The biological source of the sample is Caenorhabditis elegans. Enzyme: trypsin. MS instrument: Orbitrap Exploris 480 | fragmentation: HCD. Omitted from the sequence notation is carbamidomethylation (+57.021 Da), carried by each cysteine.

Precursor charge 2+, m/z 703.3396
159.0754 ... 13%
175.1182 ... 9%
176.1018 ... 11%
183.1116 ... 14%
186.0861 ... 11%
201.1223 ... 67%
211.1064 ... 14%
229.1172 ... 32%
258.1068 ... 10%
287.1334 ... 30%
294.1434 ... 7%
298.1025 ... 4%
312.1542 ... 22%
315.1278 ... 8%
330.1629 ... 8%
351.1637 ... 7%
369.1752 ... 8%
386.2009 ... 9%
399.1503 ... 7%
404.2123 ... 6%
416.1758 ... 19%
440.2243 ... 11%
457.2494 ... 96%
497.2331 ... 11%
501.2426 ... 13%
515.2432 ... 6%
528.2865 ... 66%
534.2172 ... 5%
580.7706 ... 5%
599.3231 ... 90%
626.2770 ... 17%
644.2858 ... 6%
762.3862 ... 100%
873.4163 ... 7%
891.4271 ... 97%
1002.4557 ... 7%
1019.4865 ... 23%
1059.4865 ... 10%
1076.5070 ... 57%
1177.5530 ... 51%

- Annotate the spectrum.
  y1 175.1182
y4 457.2494
y5 528.2865
y6 599.3231
y7 762.3862
y8 891.4271
y9 1019.4865
y10 1076.5070
y11 1177.5530
b2 229.1172
b3 330.1629
b5 515.2432
b6 644.2858
y4-NH3 440.2243
y8-H2O 873.4163
y9-NH3 1002.4557
y9-H2O 2+ 501.2426
y10-NH3 1059.4865
y11-NH3 2+ 580.7706
b2-H2O 211.1064
b3-H2O 312.1542
b4-H2O 369.1752
b5-H2O 497.2331
b6-H2O 626.2770
a2 201.1223
internal TG 159.0754
internal GQ 186.0861
internal QE 258.1068
internal TGQ 287.1334
internal GQE 315.1278
internal VTGQ 386.2009
internal TGQE 416.1758

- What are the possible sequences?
  EVTGQEYAAPNAR, probability 0.99

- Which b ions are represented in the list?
  b2, b3, b5 and b6.

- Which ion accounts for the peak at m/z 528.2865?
  The signal at m/z 528.2865 corresponds to y5, namely the last 5 residues (APNAR), charge 1+.

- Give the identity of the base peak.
  m/z 762.3862, ion y7, the last 7 residues (YAAPNAR), charge 1+.